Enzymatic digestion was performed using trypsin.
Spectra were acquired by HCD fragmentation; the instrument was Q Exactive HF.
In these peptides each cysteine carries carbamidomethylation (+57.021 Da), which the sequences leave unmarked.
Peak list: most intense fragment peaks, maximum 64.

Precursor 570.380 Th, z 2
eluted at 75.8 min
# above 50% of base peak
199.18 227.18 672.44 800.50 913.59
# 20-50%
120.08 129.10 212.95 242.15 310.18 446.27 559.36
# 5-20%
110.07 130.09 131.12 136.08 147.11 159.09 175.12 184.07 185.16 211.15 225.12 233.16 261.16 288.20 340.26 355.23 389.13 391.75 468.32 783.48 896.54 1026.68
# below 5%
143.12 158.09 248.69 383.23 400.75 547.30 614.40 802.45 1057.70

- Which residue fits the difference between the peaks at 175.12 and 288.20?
  The residue matching the gap of 113.08 is leucine or isoleucine (L/I), residue mass 113.08.

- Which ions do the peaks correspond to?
  * 175.12 = y1 +R
* 288.20 = y2 +L
* 446.27 = y4 +SA
* 559.36 = y5 +L
* 672.44 = y6 +L
* 800.50 = y7 +Q
* 400.75 = y7^2
* 913.59 = y8 +L
* 227.18 = b2 +LI
* 340.26 = b3 +L
* 468.32 = b4 +Q
* 158.09 = y1-17
* 783.48 = y7-17
* 391.75 = y7-18^2
* 199.18 = a2
* 242.15 = int. LQ
* 355.23 = int. ILQ

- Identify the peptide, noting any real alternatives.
  LILQLLSALR (0.99)

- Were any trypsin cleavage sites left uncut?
  No site was missed.